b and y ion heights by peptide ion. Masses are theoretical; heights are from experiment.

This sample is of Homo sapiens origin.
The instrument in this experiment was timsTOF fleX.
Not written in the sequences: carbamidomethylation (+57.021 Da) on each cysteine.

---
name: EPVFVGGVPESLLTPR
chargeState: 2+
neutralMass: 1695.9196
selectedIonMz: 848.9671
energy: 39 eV
MZ: [686.351,912.515,1068.605,1125.626,1470.832]
h: [100,94,19,24,20]
label: ["b7+","y8+","y10+","y11+","y14+"]

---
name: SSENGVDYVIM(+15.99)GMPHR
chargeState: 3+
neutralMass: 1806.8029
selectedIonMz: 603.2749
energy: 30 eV
MZ: [744.328,817.353,852.337,857.412,951.405,956.480,1119.544]
h: [62,100,62,39,20,75,92]
label: ["y6+","b15++","b8+","y7+","b9+","y8+","y9+"]

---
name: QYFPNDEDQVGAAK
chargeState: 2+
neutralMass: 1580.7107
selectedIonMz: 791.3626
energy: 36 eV
MZ: [650.293,817.405,932.432,1009.390,1046.475,1137.448,1143.528]
h: [100,75,38,19,56,35,57]
label: ["b5+","y8+","y9+","b8+","y10+","b9+","y11+"]

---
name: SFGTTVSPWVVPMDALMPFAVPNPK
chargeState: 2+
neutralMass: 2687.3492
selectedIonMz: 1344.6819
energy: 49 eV
MZ: [869.488,963.457,1000.528,1062.526,1113.613,1161.594,1184.650]
h: [24,27,100,93,22,69,51]
label: ["y8+","b9+","y9+","b10+","y10+","b11+","y11+"]

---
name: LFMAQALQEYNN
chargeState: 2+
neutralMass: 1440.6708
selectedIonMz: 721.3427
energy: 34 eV
MZ: [667.268,903.476,979.448,1032.518,1050.485]
h: [100,16,67,77,20]
label: ["y5+","b8+","y8+","b9+","y9+"]

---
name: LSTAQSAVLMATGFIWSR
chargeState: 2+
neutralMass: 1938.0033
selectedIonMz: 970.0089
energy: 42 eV
MZ: [866.452,871.488,937.489,1002.529,1068.530,1073.566,1174.614,1181.614,1280.682]
h: [12,38,100,51,44,30,18,24,7]
label: ["y7+","b9+","y8+","b10+","y9+","b11+","b12+","y10+","y11+"]

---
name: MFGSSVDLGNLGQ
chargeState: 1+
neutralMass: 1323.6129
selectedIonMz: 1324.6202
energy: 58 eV
MZ: [837.381,894.403,902.458,989.490,1008.445,1046.511,1121.530,1178.551]
h: [9,33,76,46,23,47,100,60]
label: ["b8+","b9+","y9+","y10+","b10+","y11+","b11+","b12+"]

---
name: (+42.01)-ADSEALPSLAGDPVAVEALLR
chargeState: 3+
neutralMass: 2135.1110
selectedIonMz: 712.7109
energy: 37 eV
MZ: [601.367,870.541,967.594,997.484,1082.620,1139.642]
h: [20,46,100,15,27,22]
label: ["y5+","y8+","y9+","b10+","y10+","y11+"]

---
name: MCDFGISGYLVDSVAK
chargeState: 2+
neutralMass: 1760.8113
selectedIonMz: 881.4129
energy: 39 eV
MZ: [894.493,951.515,1031.396,1038.547,1144.480,1151.631,1208.652]
h: [61,100,59,93,84,55,98]
label: ["y8+","y9+","b9+","y10+","b10+","y11+","y12+"]

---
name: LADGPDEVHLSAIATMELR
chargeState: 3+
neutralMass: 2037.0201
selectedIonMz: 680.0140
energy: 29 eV
MZ: [869.943,904.492,927.457,932.461,962.975,991.524]
h: [100,41,35,35,56,12]
label: ["y16++","y8+","y17++","b18++","y18++","y9+"]

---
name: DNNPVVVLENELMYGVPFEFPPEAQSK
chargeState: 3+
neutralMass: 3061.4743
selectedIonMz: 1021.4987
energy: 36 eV
MZ: [851.462,863.911,903.457,980.505,1032.500,1041.996,1094.548,1106.517,1163.059,1223.590,1276.621]
h: [66,46,53,57,50,49,38,100,95,49,61]
label: ["b8+","y15++","y8+","b9+","y9+","y18++","b10+","y19++","y20++","b11+","y11+"]

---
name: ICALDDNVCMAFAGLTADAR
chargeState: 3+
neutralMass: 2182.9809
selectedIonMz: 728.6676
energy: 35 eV
MZ: [901.408,921.479,992.516,1061.439,1123.556]
h: [36,80,100,70,34]
label: ["b8+","y9+","y10+","b9+","y11+"]

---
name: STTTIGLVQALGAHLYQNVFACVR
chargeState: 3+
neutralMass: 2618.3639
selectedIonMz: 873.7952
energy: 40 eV
MZ: [739.372,865.435,901.499,923.973,934.997,972.536,973.507,984.531,993.493,1030.049,1058.560,1085.620,1115.102,1156.557,1216.149]
h: [37,41,23,46,39,11,59,9,49,53,100,46,9,32,43]
label: ["y12++","y7+","b9+","y16++","b18++","b10+","y17++","b19++","y8+","y18++","y19++","b11+","y20++","y9+","y22++"]